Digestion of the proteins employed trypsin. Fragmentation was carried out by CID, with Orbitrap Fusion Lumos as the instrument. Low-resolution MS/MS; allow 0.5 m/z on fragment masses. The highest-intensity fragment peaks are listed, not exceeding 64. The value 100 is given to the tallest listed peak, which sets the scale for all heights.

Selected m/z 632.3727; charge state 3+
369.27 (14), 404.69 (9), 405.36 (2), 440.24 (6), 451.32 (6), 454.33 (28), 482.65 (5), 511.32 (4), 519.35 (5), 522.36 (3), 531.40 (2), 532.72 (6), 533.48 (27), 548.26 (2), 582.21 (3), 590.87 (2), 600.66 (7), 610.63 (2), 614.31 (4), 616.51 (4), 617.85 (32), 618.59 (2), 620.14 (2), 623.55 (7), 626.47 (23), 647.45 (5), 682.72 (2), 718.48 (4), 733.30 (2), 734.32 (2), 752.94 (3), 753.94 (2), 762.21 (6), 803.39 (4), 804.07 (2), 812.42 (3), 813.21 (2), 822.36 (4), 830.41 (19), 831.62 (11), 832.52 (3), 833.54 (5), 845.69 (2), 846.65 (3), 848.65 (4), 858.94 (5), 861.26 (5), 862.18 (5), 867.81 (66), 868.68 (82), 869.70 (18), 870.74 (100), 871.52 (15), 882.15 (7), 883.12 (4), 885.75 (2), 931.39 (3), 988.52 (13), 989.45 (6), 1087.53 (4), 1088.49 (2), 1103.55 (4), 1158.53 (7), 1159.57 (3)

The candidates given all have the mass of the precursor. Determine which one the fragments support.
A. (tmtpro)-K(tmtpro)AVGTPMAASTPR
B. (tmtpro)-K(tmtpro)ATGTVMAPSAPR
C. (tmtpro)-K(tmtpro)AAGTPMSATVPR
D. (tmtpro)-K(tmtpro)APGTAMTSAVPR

A, namely (tmtpro)-K(tmtpro)AVGTPMAASTPR. Totals of matched b and y ions: 19 for A, 7 for B, 9 for C and 8 for D.

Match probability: 99%
Peak assignments: 531.40 (y5); 733.30 (y7); 830.41 (y8); 931.39 (y9); 988.52 (y10); 1087.53 (y11); 1158.53 (y12); 369.27 (b1^2+); 404.69 (b2^2+); 454.33 (b3^2+); 533.48 (b5^2+); 647.45 (b7^2+); 718.48 (b9^2+); 626.47 (precursor-H2O^3+); 989.45 (y10 isotope); 1088.49 (y11 isotope); 1159.57 (y12 isotope)